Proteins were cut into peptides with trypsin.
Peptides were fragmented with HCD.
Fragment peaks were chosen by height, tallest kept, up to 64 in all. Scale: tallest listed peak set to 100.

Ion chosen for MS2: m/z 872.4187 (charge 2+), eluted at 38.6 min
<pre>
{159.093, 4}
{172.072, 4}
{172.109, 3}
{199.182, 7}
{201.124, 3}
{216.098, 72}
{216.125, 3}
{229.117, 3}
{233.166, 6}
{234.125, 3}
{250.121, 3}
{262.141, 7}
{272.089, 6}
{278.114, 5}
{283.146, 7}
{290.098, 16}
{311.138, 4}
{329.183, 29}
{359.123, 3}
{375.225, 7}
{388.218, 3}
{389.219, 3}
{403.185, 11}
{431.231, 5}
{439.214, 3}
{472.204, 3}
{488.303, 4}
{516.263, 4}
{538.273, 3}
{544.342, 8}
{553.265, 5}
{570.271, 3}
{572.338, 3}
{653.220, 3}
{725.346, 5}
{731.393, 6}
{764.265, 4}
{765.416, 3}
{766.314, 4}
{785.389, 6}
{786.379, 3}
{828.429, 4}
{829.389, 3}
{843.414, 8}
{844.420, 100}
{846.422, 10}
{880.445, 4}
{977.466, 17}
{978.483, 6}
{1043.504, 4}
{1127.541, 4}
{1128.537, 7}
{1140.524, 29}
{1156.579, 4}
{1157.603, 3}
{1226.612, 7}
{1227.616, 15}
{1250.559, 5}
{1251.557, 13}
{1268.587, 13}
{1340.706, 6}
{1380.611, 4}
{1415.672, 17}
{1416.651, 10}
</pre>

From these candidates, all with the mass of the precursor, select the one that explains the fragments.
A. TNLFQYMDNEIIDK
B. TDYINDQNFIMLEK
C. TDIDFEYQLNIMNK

A, which is TNLFQYMDNEIIDK.

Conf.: 0.99
Labelled peaks:
262.141  y(2)
375.225  y(3)
731.393  y(6)
846.422  y(7)
977.466  y(8)
1140.524  y(9)
1268.587  y(10)
216.098  b(2)
329.183  b(3)
829.389  y(7)-NH3
1251.557  y(10)-NH3
201.124  internal ID-CO
229.117  internal ID
359.123  internal DNE
389.219  internal LFQ
472.204  internal DNEI